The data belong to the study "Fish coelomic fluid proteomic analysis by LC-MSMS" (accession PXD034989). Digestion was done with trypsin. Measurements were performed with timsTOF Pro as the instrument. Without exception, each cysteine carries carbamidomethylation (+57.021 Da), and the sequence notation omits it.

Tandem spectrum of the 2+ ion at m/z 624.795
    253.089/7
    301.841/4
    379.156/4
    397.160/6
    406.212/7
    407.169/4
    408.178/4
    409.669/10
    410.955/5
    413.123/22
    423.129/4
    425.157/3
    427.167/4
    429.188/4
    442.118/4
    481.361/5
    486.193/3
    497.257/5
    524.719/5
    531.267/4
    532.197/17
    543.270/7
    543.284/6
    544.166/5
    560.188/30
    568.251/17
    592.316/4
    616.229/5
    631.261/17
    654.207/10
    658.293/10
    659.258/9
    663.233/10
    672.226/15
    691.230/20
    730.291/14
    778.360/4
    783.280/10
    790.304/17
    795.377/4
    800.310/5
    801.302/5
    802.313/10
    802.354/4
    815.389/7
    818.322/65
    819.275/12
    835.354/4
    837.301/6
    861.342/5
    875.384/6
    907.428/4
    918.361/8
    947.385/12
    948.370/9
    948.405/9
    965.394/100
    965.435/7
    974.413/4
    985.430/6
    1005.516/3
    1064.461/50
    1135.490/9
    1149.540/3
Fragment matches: 406.212 y3, 543.270 y4, 658.293 y5, 818.322 y6, 409.669 y6(2+), 965.394 y7, 1064.461 y8, 1135.490 y9, 568.251 y9(2+), 974.413 b8, 800.310 y6-18, 801.302 y6-17, 947.385 y7-18, 948.370 y7-17, 407.169 int. VFC, 413.123 int. CDH, 423.129 int. FCD, 560.188 int. FCDH
Suggested sequence: LAVFCDHMQK - high, 99%
Modified residues: only the fixed ones
Molecular formula: C54H85N15O15S2
Explained intensity: 53%
Bond coverage: 8 of 9
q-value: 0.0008
Measured neutral mass: 1247.575 Da
Order not fixed by the main ion series: Q9-K10